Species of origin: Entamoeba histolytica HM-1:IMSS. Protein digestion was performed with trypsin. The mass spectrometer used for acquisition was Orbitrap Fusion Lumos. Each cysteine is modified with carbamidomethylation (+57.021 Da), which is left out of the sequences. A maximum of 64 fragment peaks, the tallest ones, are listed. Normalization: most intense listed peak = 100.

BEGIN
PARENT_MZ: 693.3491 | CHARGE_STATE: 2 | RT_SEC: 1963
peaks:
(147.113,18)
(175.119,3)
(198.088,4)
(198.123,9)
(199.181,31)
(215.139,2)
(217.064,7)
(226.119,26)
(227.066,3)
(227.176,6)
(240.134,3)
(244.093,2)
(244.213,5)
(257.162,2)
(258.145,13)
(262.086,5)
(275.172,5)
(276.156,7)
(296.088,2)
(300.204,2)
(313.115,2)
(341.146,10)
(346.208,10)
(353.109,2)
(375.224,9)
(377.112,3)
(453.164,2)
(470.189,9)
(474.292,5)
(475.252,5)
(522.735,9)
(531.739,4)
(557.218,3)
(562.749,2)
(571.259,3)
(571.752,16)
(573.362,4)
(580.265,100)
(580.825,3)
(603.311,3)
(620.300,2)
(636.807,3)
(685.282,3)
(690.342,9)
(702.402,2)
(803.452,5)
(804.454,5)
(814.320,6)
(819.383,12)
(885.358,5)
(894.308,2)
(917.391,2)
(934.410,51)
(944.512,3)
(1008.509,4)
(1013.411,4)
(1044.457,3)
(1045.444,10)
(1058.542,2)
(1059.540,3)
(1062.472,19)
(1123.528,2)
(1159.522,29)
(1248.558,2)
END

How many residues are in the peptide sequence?
Number of residues: 12.

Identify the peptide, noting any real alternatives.
LLPQDESQEAQK
Reliability: very strong, 99%

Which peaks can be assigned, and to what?
147.113 is y1 | 275.172 is y2 | 346.208 is y3 | 475.252 is y4 | 603.311 is y5 | 690.342 is y6 | 819.383 is y7 | 934.410 is y8 | 1062.472 is y9 | 531.739 is y9++ | 1159.522 is y10 | 580.265 is y10++ | 636.807 is y11++ | 227.176 is b2 | 257.162 is y2-H2O | 258.145 is y2-NH3 | 917.391 is y8-NH3 | 1044.457 is y9-H2O | 1045.444 is y9-NH3 | 522.735 is y9-H2O++ | 571.259 is y10-H2O++ | 571.752 is y10-NH3++ | 199.181 is a2 | 198.123 is int. PQ-CO | 226.119 is int. PQ | 244.093 is int. QD | 341.146 is int. PQD | 470.189 is int. PQDE | 557.218 is int. PQDES | 685.282 is int. PQDESQ
Probably mixed in: M(ox)NDGM(ox)TEVVVEK, 2+, precursor 692.31. Ions: 262.086 is b2 | 276.156 is y2 | 375.224 is y3 | 377.112 is b3 | 474.292 is y4 | 573.362 is y5 | 702.402 is y6 | 803.452 is y7